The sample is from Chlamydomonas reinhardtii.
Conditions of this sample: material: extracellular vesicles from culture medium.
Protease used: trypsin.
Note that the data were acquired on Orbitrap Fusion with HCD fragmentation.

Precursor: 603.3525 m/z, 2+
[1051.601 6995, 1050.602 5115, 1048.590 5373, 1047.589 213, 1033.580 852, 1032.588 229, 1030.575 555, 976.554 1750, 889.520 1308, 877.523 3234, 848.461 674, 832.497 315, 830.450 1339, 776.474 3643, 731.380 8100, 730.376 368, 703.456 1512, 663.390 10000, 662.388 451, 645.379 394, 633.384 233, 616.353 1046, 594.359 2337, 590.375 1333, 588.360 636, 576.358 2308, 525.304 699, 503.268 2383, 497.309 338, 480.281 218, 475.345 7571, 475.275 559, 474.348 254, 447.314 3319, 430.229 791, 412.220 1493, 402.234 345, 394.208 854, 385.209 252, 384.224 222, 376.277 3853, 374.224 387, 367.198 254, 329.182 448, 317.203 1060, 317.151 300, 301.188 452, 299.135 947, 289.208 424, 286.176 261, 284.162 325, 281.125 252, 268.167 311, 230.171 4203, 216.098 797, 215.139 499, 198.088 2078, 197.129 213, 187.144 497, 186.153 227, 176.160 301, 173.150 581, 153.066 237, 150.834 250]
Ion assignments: 198.088 (b3-H2O+) | 216.098 (b3+) | 230.171 (tag ion) | 268.167 (internal-ALT-H2O) | 286.176 (internal-ALT) | 301.188 (a4+) | 329.182 (b4+) | 376.277 (y1+) | 402.234 (a5+) | 412.220 (b5-H2O+) | 430.229 (b5+) | 447.314 (y2+) | 525.304 (b6-H2O+) | 576.358 (y3+) | 645.379 (y4-H2O+) | 663.390 (y4+) | 776.474 (y5+) | 877.523 (y6+)
Interpretation: GSALTISEAK(+229.16) (0.99)
Modified residues: a TMT 6/10/11-plex tag on K10
Calculated mass: 1204.6866 Da
Mass error: +3.2 ppm
Matched intensity: 39%
Bond coverage: 7 of 9
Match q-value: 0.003
Neutral mass: 1204.690 Da
Order not fixed by the main ion series: G1-A3